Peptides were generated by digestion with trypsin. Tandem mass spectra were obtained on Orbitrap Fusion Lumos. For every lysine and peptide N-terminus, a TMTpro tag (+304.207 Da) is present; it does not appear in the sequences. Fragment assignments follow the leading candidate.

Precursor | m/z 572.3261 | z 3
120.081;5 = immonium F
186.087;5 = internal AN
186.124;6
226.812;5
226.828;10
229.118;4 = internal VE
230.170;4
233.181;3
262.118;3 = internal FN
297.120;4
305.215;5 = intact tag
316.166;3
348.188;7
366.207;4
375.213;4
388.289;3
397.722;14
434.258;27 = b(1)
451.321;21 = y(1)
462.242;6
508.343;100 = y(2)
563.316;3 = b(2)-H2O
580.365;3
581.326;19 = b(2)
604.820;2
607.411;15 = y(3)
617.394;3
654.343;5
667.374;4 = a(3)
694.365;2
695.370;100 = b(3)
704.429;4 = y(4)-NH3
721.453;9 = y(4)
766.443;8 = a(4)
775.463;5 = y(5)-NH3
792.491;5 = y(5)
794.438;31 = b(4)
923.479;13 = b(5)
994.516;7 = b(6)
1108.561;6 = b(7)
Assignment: EFNVEANVGK
Confidence: 99%
Modified residues: only the fixed ones
Calculated mass: 1713.9547 Da
Error: +1.0 ppm
Bond coverage: 9 of 9
Order taken from the database: none